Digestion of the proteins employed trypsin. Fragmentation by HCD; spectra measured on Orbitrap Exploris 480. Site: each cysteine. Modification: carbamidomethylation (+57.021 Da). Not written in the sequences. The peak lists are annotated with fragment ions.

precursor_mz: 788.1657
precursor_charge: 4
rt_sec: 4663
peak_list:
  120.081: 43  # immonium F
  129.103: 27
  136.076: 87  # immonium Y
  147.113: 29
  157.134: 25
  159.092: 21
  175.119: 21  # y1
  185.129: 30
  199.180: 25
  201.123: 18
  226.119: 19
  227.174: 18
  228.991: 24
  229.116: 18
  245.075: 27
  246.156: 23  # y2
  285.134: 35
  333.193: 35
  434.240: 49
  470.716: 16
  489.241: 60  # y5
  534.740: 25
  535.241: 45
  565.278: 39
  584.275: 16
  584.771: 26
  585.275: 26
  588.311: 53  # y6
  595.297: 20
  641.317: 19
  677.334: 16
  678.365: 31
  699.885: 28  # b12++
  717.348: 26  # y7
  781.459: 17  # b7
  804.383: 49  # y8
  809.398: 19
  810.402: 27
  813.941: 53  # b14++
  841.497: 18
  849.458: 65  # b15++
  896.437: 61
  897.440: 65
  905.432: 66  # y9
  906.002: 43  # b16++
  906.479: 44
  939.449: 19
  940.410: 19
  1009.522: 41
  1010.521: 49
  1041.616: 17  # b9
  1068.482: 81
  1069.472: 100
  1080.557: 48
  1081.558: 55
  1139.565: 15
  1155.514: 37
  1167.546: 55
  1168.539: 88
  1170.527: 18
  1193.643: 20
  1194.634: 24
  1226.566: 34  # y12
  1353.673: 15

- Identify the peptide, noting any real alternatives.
  KENKPAIIFIDELDALLASYTSEVGGEAR
Reliability: 0.99
Next best: -
Further peaks fit a co-eluting peptide: FHPNVTQDEVIALSMIMTWK/3 at m/z 787.39, with y1 = 147.113; b2 = 285.134; y2 = 333.193; y3 = 434.240; y4 = 565.278; b5 = 595.297; y5 = 678.365; y7 = 896.437; y8 = 1009.522; y9 = 1080.557; b10 = 1167.546; y10 = 1193.643